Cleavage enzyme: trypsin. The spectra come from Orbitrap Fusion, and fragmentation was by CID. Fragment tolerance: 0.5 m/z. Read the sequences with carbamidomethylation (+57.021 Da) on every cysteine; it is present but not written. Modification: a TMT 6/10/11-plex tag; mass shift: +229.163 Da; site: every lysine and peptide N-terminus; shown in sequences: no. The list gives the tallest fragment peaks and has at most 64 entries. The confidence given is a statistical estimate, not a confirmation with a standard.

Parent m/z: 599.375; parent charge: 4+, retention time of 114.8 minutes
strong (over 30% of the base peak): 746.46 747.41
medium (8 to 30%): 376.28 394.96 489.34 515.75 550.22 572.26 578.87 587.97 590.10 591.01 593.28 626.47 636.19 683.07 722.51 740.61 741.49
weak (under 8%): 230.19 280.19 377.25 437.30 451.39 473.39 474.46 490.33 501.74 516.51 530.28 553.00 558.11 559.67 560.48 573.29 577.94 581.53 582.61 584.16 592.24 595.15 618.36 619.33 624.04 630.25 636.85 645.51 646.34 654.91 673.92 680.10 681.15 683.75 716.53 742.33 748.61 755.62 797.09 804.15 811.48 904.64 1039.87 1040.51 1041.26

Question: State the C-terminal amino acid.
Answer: K, lysine.

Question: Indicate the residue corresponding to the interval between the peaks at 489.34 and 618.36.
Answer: Gap 129.02: glutamate (E), residue mass 129.04.

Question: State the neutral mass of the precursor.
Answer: 2393.471 Da, which is the difference m/z − 1.00728 multiplied by 4.

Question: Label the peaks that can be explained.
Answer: y1 376.28, y1 iso1 377.25, b3 2+ 394.96, y2 489.34, b5 2+ 515.75, b8 3+ 550.22, b6 2+ 572.26, b9 3+ 593.28, y3 618.36, y6 2+ 626.47, b10 3+ 636.19, y7 2+ 683.07, y9 2+ 804.15, y11 2+ 904.64

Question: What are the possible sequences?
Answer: KSNLELFKEELK
P(correct): 99%
Alternative assignments: -

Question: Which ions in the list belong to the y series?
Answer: y1, y2, y3, y6, y7, y9 and y11.

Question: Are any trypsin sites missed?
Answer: Missed cleavage count: 2; located after K1 and K8.